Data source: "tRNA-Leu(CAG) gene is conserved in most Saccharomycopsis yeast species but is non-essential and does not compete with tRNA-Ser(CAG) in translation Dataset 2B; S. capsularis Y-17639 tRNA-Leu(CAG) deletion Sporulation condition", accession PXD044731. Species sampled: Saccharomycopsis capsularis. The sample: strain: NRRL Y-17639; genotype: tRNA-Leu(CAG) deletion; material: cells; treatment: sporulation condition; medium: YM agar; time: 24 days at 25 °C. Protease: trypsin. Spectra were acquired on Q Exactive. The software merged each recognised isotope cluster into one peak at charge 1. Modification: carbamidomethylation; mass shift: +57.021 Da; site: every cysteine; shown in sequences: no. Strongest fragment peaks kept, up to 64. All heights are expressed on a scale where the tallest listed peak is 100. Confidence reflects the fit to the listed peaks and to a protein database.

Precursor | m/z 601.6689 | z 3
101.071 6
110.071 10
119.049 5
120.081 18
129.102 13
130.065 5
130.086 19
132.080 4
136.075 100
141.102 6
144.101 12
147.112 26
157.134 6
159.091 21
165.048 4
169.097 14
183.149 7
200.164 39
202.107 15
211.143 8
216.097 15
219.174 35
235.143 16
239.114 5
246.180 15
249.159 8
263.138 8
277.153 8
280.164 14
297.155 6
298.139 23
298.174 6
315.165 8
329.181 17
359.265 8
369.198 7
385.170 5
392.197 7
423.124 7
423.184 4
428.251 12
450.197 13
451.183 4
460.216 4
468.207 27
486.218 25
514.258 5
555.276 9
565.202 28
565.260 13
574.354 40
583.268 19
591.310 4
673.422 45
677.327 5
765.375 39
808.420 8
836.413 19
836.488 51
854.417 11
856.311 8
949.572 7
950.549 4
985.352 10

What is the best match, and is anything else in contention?
PAESTPLSALYVSQLVK
Reliability: 99%

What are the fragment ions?
147.112 y1 | 246.180 y2 | 359.265 y3 | 574.354 y5 | 673.422 y6 | 836.488 y7 | 949.572 y8 | 169.097 b2 | 298.139 b3 | 385.170 b4 | 486.218 b5 | 583.268 b6 | 854.417 b9 | 129.102 y1-H2O | 130.086 y1-NH3 | 468.207 b5-H2O | 565.260 b6-H2O | 765.375 b8-H2O | 836.413 b9-H2O | 141.102 a2 | 555.276 a6 | 183.149 PL-CO internal | 211.143 PL internal | 216.097 SQ internal | 235.143 YV-CO internal | 249.159 LY-CO internal | 263.138 YV internal | 277.153 LY internal | 280.164 PLS-H2O internal | 297.155 VSQ-H2O internal | 298.174 PLS internal | 315.165 VSQ internal | 329.181 SQL internal | 428.251 VSQL internal | 101.071 immonium Q | 136.075 immonium Y

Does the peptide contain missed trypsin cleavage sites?
None present.

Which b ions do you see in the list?
b2, b3, b4, b5, b6 and b9.

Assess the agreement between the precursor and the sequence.
The computed m/z is 601.6681; the error is therefore +1.3 ppm.